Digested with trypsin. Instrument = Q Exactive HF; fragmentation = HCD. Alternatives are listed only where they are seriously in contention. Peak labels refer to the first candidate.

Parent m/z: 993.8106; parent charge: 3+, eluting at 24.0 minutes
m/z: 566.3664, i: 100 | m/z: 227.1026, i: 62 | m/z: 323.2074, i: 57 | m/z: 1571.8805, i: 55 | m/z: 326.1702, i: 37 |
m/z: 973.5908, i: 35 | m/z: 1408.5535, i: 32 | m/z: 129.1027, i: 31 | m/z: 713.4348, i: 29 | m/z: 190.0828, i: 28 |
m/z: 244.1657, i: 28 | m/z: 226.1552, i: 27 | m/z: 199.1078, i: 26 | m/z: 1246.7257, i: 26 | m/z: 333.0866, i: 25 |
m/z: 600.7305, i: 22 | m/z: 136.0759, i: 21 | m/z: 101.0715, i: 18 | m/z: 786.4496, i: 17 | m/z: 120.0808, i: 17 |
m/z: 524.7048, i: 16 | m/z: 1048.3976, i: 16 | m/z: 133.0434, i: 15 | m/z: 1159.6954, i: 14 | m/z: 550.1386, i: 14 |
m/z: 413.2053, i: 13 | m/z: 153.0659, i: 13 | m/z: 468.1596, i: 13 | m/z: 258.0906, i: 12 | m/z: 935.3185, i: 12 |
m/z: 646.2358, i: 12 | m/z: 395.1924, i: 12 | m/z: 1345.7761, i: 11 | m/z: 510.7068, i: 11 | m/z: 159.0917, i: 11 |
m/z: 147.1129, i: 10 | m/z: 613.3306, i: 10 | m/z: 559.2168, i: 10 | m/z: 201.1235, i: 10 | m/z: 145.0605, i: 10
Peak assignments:
y1 +K 147.1129
y2 +P 244.1657
y5 +PPK 566.3664
y6 +F 713.4348
y8 +FI 973.5908
y10 +SV 1159.6954
y11 +S 1246.7257
y12 +V 1345.7761
y14 +PE 1571.8805
y14^2 786.4496
b2 +[Carbamidomethyl]-DC[Carbamidomethyl] 333.0866
b4 +GC[Carbamidomethyl] 550.1386
b7 +KPC[Carbamidomethyl] 935.3185
b7^2 468.1596
b8 +I 1048.3976
b8^2 524.7048
b11 +C[Carbamidomethyl]TV 1408.5535
y1-H2O 129.1027
y2-H2O 226.1552
b10-H2O^2 646.2358
a1 145.0605
internal-PE-CO 199.1078
internal-TV 201.1235
internal-PE 227.1026
internal-PC[Carbamidomethyl] 258.0906
internal-PPK 323.2074
internal-VPE 326.1702
internal-PEVS 413.2053
imm(F) 120.0808
imm(C(cam)) 133.0434
Matches:
  [Carbamidomethyl]-DC[Carbamidomethyl]GC[Carbamidomethyl]KPC[Carbamidomethyl]IC[Carbamidomethyl]TVPEVSSVFIFPPKPK - 80%
  D[Carbamidomethyl]C[Carbamidomethyl]GC[Carbamidomethyl]KPC[Carbamidomethyl]IC[Carbamidomethyl]TVPEVSSVFIFPPKPK - 10%
Neutral mass: 2978.410 Da